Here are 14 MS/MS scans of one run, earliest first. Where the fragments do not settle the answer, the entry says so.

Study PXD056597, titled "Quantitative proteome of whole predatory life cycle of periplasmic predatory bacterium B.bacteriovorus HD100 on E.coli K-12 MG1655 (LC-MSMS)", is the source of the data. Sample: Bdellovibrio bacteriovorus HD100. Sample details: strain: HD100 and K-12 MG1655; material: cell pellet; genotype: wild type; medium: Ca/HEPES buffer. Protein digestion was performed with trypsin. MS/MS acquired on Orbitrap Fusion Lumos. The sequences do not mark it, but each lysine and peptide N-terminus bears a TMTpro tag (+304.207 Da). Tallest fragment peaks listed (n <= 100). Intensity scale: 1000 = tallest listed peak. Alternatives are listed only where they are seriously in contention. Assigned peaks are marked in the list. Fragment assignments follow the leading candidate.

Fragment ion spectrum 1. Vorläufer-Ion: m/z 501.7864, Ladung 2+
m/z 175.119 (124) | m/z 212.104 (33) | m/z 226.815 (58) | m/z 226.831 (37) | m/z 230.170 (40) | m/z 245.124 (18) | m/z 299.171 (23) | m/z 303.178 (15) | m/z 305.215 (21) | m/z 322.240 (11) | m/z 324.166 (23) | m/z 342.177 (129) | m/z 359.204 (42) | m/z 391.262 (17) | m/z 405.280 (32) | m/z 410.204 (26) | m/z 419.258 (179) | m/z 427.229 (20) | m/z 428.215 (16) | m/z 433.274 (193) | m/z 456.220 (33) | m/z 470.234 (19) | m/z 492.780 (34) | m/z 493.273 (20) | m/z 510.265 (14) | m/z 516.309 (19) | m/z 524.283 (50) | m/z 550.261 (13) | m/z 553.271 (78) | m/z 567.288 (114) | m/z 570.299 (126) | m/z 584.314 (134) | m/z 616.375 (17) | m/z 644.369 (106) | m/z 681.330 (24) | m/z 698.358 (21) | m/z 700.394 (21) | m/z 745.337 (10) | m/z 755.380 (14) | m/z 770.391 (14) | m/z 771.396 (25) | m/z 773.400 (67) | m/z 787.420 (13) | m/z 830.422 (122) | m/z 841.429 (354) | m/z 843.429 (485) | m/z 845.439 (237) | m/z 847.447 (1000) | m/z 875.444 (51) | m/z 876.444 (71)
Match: unassigned

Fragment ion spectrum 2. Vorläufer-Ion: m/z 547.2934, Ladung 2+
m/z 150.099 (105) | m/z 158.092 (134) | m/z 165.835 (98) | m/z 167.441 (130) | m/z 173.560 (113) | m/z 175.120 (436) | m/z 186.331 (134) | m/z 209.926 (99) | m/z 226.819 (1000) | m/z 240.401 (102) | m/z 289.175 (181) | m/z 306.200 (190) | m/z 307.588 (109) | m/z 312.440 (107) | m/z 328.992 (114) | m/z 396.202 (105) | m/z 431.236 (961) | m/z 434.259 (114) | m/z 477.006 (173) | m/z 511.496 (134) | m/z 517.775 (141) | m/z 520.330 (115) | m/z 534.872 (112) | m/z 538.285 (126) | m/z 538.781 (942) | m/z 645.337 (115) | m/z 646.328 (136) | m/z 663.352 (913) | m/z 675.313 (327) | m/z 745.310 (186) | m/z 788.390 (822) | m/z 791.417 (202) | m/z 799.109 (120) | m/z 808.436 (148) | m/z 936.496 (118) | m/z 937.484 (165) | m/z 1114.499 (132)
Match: unknown

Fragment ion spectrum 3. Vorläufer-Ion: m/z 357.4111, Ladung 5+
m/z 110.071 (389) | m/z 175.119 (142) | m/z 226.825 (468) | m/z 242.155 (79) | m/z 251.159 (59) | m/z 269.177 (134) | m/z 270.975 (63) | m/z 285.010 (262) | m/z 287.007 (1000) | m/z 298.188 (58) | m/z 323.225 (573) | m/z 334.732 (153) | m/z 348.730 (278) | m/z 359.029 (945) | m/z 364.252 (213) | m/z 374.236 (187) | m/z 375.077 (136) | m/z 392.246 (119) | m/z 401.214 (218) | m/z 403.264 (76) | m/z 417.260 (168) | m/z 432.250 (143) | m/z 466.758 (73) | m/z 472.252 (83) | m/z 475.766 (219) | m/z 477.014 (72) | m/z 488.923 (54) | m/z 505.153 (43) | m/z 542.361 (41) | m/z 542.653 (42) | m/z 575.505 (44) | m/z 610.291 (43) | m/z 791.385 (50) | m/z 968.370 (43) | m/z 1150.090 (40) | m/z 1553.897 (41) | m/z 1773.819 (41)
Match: no confident match

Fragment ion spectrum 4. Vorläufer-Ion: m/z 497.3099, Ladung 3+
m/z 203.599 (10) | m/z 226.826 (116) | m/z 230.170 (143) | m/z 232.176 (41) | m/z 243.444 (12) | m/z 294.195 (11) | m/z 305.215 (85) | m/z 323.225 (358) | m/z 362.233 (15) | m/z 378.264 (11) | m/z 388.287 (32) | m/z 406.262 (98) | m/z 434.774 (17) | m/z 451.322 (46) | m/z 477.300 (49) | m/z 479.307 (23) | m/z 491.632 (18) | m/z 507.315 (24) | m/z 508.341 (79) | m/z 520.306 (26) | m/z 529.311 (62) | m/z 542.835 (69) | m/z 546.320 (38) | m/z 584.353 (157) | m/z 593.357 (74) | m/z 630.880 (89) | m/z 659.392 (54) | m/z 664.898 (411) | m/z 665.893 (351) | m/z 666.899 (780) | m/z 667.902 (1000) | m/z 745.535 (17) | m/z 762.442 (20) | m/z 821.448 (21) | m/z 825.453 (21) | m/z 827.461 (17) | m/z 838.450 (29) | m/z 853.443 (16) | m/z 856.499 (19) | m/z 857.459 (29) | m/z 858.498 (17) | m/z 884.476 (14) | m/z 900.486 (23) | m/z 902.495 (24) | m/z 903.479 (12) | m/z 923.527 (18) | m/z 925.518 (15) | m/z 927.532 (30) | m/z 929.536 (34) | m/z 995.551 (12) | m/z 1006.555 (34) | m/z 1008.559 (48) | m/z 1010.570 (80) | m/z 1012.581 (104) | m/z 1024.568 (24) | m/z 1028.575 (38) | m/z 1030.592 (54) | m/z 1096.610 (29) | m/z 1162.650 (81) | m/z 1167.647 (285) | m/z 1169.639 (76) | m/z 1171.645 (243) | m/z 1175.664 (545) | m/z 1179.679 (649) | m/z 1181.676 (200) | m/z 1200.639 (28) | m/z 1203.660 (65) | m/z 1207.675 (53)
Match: no reliable match

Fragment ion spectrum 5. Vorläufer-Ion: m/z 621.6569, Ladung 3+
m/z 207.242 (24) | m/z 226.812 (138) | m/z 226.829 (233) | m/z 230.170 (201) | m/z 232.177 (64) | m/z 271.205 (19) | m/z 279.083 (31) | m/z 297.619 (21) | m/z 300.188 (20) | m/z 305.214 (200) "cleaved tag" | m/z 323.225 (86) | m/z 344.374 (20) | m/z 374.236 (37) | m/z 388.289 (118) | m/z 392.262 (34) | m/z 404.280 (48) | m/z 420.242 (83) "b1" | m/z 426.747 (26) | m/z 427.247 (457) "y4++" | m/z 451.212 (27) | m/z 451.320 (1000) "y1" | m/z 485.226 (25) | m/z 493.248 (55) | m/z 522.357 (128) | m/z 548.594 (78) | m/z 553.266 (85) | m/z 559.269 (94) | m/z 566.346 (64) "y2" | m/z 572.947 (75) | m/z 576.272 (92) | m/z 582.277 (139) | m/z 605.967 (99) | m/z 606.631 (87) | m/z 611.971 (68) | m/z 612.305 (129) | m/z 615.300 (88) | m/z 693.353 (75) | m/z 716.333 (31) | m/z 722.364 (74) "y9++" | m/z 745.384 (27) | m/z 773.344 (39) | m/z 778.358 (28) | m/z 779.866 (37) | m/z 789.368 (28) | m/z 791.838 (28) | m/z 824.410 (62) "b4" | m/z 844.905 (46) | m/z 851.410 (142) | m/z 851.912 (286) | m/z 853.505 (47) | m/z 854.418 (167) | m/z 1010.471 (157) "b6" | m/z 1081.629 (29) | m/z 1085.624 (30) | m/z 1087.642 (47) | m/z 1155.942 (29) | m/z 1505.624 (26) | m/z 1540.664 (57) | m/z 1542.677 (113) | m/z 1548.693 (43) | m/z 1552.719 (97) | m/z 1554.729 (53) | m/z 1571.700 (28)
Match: DQFEADMRDK
Estimated probability: 70%

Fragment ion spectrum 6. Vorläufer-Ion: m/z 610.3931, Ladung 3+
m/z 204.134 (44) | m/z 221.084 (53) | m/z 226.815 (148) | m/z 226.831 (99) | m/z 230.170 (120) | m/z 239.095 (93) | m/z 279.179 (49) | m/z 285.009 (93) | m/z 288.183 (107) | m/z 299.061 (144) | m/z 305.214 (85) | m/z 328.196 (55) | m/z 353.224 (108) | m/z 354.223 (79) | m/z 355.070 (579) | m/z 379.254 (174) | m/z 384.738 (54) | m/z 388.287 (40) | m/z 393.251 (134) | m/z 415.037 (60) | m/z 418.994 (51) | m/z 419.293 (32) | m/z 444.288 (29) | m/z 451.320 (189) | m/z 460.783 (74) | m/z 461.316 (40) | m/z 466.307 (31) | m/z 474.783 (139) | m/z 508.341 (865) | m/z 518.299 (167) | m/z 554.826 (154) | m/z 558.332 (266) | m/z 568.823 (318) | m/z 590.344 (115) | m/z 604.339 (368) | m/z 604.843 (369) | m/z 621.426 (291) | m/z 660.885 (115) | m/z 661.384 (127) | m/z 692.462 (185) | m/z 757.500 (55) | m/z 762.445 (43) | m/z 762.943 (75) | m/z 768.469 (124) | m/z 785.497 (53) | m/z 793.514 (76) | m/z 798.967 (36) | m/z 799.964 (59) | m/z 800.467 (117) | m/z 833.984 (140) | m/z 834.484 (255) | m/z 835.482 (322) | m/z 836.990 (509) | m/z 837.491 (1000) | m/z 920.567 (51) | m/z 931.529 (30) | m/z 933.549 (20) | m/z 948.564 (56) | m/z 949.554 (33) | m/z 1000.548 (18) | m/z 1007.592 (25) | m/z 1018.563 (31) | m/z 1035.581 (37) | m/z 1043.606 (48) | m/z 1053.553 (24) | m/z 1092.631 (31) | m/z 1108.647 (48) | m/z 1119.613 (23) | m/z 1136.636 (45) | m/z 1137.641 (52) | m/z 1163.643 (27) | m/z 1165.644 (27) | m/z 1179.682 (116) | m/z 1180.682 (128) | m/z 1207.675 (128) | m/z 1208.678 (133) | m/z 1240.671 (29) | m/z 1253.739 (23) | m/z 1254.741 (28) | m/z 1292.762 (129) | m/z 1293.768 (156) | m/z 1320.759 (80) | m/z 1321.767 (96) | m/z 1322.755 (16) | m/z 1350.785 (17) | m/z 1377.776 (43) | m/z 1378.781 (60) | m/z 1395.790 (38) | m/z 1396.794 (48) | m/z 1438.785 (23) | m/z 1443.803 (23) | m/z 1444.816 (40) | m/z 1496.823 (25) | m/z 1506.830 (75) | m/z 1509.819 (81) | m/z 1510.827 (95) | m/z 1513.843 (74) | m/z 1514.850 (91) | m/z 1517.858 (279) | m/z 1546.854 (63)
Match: unidentified
Several fragments fit a peptide of similar m/z: RNPLYSTAIGK, charge 3, m/z 610.04; its peaks: 451.320 (y1), 508.341 (y2), 621.426 (y3), 692.462 (y4), 785.497 (b4), 793.514 (y5), 948.564 (b5), 1043.606 (y7), 1136.636 (b7), 1207.675 (b8), 1253.739 (y9), 1320.759 (b9), 1377.776 (b10)

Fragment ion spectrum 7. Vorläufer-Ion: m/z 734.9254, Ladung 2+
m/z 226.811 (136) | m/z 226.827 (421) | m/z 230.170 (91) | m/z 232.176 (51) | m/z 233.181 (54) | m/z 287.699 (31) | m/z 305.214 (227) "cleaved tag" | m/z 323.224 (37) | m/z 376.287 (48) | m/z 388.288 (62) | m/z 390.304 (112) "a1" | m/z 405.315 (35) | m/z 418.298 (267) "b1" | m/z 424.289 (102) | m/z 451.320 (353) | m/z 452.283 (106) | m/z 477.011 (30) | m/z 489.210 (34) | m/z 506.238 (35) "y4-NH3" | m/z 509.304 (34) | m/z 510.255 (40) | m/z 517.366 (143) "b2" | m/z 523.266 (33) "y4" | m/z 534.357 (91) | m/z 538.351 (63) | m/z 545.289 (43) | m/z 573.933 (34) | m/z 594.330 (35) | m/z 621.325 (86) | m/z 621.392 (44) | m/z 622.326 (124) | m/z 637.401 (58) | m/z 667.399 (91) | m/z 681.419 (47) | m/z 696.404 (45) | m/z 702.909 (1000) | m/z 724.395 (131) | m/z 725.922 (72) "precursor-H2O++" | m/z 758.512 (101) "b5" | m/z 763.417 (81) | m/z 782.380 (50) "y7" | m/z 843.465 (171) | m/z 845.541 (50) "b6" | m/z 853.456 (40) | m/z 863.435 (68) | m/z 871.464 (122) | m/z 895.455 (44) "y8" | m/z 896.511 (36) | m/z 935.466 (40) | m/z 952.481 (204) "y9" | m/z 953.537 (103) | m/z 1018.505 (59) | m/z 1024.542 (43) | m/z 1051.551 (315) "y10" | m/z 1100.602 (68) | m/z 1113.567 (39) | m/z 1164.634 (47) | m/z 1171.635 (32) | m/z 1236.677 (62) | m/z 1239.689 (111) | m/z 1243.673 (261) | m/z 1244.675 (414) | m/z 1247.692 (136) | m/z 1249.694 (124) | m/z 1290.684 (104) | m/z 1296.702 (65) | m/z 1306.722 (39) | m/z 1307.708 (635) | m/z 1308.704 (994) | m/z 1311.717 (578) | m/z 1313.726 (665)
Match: IVGLASTQGYR
Estimated probability: 90%
PTMs: only the fixed ones
Theoretical neutral mass: 1467.8370 Da
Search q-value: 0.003
From protein: Methyl-accepting transducer domain-containing protein (B9G79_17005, A0A1Z3NCH8)

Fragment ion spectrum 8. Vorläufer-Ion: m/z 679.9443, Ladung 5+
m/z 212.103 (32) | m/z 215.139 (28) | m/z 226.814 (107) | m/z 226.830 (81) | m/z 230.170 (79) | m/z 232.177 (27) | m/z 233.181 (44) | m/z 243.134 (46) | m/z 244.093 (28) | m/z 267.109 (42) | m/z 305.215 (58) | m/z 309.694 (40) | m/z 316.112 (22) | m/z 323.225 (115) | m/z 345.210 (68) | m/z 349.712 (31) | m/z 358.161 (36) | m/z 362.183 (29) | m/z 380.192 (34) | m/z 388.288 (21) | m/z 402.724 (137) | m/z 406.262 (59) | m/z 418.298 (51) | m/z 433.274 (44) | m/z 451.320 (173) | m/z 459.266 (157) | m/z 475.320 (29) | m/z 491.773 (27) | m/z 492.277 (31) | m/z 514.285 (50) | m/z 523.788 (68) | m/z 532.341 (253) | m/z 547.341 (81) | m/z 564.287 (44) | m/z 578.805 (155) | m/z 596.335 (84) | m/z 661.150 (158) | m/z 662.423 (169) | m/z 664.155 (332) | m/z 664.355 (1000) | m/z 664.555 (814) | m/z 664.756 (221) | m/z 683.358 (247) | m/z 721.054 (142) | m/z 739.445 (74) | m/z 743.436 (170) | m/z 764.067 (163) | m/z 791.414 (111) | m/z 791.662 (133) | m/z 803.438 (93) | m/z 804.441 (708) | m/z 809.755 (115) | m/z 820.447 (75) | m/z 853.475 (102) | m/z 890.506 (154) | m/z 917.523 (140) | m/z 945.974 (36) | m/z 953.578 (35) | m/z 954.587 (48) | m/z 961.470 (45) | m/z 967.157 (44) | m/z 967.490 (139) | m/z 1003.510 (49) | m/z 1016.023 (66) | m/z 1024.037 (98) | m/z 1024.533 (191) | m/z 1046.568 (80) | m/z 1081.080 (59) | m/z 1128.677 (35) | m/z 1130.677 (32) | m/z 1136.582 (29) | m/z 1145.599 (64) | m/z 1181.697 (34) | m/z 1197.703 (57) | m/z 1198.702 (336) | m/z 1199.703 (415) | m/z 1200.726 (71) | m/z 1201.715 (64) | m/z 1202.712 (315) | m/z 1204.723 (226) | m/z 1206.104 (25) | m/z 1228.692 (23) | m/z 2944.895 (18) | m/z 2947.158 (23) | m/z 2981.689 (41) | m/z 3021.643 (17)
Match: unassigned

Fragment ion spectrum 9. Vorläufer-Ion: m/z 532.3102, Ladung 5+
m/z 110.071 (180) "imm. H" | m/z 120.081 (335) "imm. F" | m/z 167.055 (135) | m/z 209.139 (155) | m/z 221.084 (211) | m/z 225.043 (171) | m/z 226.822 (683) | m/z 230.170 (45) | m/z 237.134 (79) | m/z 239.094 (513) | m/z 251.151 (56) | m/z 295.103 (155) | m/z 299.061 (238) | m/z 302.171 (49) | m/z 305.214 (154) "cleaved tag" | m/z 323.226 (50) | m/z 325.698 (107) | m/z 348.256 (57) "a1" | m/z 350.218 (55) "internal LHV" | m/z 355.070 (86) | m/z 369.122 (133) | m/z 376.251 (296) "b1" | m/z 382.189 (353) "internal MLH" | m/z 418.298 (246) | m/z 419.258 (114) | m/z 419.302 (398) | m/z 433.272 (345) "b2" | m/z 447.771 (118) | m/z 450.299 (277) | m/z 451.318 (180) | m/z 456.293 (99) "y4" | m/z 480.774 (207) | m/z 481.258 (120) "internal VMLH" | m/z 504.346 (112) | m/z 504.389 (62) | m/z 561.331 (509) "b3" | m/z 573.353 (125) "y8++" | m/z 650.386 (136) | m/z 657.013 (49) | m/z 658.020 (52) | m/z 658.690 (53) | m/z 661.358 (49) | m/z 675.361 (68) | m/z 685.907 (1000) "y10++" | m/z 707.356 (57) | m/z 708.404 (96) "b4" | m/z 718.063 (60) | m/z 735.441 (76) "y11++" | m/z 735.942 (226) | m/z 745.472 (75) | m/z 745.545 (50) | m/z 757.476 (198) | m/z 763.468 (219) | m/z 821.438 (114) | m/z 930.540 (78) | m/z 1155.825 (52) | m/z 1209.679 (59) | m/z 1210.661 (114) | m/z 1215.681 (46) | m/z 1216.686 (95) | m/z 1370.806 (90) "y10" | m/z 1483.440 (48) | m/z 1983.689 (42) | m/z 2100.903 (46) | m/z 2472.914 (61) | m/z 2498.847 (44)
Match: AGQFVMLHVPQGEAKPALR
Estimated probability: 90%
PTMs: only the fixed ones
Theoretical neutral mass: 2656.5132 Da
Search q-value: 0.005
From protein: Phenol 2-monooxygenase (Bd2437, Q6MKF7)

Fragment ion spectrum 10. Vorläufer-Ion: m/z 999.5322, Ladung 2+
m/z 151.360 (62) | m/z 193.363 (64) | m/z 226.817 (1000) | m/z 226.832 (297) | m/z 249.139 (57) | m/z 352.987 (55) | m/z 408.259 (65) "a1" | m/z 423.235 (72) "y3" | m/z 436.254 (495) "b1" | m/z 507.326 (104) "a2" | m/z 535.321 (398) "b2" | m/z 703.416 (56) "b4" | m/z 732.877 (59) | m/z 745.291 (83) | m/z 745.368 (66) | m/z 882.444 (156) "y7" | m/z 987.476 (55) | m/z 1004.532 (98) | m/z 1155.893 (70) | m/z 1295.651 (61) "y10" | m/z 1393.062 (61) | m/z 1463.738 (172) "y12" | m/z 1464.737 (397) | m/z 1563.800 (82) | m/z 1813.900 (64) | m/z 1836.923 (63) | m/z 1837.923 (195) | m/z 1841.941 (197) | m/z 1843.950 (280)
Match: MVPAYHLPQAYTFR
Estimated probability: 90%
PTMs: only the fixed ones
Theoretical neutral mass: 1997.0518 Da
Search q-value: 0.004
From protein: Long-chain-fatty-acid--CoA ligase (fadD, Q6MM42)

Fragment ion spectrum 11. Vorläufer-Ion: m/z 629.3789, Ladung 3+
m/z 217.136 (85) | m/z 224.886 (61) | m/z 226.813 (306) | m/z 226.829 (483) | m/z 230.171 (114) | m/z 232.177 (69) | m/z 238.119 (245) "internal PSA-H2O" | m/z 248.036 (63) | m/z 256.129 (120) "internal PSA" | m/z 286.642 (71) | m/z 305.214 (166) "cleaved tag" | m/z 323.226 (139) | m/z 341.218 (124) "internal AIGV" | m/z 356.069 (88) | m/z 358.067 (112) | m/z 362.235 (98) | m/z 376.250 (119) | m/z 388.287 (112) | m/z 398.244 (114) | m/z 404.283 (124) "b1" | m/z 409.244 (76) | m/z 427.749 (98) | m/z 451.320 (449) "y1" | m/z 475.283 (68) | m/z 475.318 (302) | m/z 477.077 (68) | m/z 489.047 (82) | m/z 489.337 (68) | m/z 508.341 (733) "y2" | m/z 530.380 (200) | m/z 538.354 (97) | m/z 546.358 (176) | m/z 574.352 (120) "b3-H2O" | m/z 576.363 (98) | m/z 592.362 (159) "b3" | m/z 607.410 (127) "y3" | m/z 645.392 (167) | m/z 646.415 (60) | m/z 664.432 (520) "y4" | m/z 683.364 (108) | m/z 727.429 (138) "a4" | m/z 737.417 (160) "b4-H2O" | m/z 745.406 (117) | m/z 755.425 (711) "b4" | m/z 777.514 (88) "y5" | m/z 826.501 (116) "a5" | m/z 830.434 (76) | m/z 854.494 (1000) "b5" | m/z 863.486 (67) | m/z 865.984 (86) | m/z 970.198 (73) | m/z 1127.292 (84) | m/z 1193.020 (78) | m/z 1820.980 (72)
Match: VTSYVPSAIGVGK
Estimated probability: 99%
PTMs: only the fixed ones
Theoretical neutral mass: 1885.1170 Da
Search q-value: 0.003
From protein: Squalene cyclase C-terminal domain-containing protein (osc, Q6MP07)

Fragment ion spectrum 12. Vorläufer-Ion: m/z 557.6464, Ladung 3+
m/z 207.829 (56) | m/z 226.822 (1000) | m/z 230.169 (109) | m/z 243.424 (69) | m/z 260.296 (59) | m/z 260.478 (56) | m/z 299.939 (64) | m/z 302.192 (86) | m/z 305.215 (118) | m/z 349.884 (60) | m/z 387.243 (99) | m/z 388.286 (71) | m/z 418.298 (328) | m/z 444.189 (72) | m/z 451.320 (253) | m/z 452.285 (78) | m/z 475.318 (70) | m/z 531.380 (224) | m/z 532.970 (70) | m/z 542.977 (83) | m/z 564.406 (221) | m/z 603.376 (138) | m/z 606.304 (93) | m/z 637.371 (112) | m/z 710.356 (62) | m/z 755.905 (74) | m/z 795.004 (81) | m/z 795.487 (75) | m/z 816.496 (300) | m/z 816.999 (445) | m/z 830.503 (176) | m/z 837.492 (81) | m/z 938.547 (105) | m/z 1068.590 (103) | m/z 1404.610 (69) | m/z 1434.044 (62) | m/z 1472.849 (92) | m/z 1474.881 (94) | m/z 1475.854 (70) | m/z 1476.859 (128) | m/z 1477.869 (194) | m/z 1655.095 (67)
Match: unidentified

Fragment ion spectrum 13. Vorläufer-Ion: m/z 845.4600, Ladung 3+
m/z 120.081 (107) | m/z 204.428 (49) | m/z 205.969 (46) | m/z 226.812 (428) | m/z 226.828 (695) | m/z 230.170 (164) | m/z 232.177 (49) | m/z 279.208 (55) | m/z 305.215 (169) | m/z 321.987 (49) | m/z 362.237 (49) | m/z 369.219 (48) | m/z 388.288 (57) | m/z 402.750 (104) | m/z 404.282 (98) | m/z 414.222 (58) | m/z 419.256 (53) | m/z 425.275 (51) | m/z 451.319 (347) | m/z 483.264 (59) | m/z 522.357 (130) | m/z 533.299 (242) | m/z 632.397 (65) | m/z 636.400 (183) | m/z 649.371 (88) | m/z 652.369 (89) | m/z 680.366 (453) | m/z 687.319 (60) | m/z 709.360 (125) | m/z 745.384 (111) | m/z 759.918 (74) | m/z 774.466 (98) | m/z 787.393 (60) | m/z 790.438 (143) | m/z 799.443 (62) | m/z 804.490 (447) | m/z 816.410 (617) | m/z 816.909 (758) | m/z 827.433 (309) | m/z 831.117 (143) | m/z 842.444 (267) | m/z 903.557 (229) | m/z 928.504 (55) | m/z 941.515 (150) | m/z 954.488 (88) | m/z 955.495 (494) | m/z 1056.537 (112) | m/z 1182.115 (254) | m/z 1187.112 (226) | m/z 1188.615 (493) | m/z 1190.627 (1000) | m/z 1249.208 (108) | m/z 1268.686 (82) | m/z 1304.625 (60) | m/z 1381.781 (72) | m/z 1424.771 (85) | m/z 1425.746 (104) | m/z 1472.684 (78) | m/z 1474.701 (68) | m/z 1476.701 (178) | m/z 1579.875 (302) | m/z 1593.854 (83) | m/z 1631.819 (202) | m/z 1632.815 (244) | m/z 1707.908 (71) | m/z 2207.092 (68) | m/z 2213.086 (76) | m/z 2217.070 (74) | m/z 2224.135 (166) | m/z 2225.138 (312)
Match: unassigned

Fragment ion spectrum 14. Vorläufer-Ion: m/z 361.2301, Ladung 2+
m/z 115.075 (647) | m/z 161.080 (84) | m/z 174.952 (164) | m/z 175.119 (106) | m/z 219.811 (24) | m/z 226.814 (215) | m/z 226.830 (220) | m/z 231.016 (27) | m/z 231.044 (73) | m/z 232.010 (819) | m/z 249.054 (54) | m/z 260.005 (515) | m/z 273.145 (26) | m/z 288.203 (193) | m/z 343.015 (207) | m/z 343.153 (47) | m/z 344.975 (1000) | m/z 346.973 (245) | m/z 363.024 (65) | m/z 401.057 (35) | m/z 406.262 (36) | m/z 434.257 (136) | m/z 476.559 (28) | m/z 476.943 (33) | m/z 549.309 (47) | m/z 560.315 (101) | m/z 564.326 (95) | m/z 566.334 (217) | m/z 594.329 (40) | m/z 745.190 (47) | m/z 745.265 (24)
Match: unknown